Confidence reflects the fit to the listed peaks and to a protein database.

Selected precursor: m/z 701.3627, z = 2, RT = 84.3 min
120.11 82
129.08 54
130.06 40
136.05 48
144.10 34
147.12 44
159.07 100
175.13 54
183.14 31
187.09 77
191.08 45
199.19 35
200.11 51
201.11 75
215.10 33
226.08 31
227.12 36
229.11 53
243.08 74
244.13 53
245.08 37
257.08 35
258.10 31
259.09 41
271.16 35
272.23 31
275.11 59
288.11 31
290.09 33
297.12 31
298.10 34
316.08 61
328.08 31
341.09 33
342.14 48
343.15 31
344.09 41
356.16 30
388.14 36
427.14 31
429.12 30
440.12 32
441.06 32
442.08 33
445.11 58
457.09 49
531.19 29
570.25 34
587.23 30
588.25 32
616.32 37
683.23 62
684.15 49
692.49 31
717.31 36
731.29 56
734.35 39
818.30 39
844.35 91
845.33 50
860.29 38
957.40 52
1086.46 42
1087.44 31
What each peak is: 147.12 -> y1, 275.11 -> y3, 388.14 -> y4, 616.32 -> y6, 731.29 -> y7, 844.35 -> y8, 957.40 -> y9, 1086.46 -> y10, 187.09 -> b2, 316.08 -> b3, 445.11 -> b4, 129.08 -> y1-18, 257.08 -> y3-18, 159.07 -> a2, 288.11 -> a3, 692.49 -> p-18^2, 845.33 -> y8 isotope, 1087.44 -> y10 isotope
First choice: DAEEIIDDLIAGK (prob. 98%)
Cleavages seen: 9 of 12

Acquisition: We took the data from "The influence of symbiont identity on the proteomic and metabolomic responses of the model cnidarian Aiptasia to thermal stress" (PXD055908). The sample comes from Exaiptasia diaphana. Sample conditions: material: host tissue fraction (symbionts removed). Digestion: trypsin. For these measurements the instrument was Orbitrap Fusion Lumos and fragmentation was done by HCD. Fragment m/z values are accurate only to about 0.5.